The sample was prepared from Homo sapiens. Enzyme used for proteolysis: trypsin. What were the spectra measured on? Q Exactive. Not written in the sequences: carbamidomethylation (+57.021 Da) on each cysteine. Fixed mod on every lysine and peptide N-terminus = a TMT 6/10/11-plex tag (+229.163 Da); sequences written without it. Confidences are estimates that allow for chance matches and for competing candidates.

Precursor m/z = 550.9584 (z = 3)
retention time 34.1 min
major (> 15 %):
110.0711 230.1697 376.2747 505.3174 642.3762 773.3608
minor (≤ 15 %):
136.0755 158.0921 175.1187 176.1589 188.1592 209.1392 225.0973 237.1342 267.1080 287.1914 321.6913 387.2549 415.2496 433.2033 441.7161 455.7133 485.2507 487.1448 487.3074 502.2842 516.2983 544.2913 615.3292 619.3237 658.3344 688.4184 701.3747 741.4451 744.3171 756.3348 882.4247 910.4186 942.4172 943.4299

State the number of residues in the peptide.
Residue count: 10.

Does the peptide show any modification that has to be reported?
No.

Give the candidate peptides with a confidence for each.
  GQENDHVHEK, 0.99

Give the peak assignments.
y1 at 376.2747, y2 at 505.3174, y3 at 642.3762, y3²⁺ at 321.6913, y4 at 741.4451, b1 at 287.1914, b2 at 415.2496, b3 at 544.2913, b4 at 658.3344, b5 at 773.3608, b6 at 910.4186, b6²⁺ at 455.7133, y2-H2O at 487.3074, b5-NH3 at 756.3348, a2 at 387.2549, a3 at 516.2983, a6 at 882.4247, internal-HV-CO at 209.1392, internal-HV at 237.1342, internal-HE at 267.1080, imm(H) at 110.0711, tag ion at 230.1697